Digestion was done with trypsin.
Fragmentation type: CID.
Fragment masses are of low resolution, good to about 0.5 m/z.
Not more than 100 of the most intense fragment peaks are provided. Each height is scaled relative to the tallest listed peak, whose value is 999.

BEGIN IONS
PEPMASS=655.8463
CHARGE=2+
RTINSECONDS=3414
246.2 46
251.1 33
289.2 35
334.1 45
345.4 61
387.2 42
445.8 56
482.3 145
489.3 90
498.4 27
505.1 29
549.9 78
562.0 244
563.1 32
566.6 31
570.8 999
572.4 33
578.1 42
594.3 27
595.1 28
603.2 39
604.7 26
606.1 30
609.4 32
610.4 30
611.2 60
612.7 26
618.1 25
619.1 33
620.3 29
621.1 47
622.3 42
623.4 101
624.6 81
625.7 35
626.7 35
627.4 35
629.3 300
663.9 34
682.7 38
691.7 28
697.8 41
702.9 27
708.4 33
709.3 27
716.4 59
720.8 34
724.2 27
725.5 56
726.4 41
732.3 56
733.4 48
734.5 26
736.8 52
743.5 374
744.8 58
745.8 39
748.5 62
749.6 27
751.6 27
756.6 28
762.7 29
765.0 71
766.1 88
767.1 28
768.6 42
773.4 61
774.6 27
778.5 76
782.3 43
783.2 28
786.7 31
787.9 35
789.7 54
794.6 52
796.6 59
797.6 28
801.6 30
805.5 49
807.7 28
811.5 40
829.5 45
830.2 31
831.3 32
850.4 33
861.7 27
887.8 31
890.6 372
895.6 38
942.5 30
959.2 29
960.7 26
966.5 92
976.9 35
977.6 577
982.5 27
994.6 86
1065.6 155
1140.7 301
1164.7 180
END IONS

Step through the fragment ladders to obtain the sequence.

Precursor (2+) at m/z 655.8463: neutral mass 1309.678 Da.

y ladder, read from the C-terminal end, beginning with water plus a proton (19.018):
y2 246.2: +227.2 = maybe A + R, or K/Q + V, or L/I + N; order not shown
y3 345.4: +99.2 = V
y4 482.3: +136.9 = H
y5 629.3: +147.0 = F
y6 743.5: +114.2 = N
y7 890.6: +147.1 = F
y8 977.6: +87.0 = S
y9 1140.7: +163.1 = Y
Subtract the last y ion from the whole peptide (MH+): 170.0 = maybe A + V, or G + L/I; order not shown

b series, read from the N-terminus, beginning at a proton (1.007):
b(n) 829.5: +828.5 = an unresolved gap
b(n) 966.5: +137.0 = H
b(n) 1065.6: +99.1 = V
b(n) 1164.7: +99.1 = V
MH+ minus water minus the last b ion: 128.0 = K/Q

That gives {170.0}YSFNFHVV(K/Q); these steps do not settle the rest.

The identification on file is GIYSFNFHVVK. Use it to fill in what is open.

GI weighs 170.106, for the gap of 170.0.
Whole peptide: calculated 1309.682 Da, measured 1309.678.

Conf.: confident, 99%
Matched peaks: 246.2 is y2; 345.4 is y3; 482.3 is y4; 489.3 is y8^2; 562.0 is y9-18^2; 570.8 is y9^2; 629.3 is y5; 743.5 is y6; 811.5 is b7-18; 829.5 is b7; 890.6 is y7; 966.5 is b8; 977.6 is y8; 1065.6 is b9; 1140.7 is y9; 1164.7 is b10